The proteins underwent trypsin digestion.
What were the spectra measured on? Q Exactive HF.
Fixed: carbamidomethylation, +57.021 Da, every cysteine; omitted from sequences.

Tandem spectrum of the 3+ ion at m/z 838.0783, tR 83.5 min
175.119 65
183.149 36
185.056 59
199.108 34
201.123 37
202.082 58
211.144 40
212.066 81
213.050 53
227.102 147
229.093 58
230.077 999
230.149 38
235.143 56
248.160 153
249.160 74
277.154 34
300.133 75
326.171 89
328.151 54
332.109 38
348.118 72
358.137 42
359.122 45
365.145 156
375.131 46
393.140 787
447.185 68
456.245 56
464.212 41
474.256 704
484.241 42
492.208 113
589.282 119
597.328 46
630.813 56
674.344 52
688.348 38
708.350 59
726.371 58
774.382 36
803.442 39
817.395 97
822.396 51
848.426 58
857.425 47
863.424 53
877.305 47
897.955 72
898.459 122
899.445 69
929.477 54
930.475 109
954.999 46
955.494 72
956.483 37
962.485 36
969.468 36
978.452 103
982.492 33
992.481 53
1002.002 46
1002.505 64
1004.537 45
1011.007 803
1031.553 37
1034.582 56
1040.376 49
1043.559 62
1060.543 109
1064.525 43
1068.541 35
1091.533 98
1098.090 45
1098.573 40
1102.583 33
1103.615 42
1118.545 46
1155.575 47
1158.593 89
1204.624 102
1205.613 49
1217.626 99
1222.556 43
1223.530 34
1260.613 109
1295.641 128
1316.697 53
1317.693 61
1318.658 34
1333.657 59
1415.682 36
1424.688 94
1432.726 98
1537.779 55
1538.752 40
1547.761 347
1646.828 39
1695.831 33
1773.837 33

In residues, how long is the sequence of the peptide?
It contains 22 residues.

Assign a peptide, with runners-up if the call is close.
DNYVPEVSALEHDIIEVDPETK
Reliability: 99%
Other possibilities: -

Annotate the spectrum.
199.108  int(PE-CO)
202.082  a2
212.066  b2-H2O
213.050  b2-NH3
227.102  int(PE)
230.077  b2
230.149  y2-H2O
248.160  y2
326.171  int(VPE)
328.151  int(PET)
365.145  a3
375.131  b3-H2O
393.140  b3
456.245  y4-H2O
464.212  a4
474.256  y4
484.241  int(PEVSA)
492.208  b4
589.282  y5
597.328  int(PEVSAL)
688.348  y6
817.395  y7
897.955  y16²⁺
898.459  y16²⁺+i
930.475  y8
1002.002  y18-H2O²⁺
1002.505  y18-NH3²⁺
1011.007  y18²⁺
1043.559  y9
1060.543  y19²⁺
1158.593  y10
1295.641  y11
1424.688  y12
1537.779  y13
1695.831  b15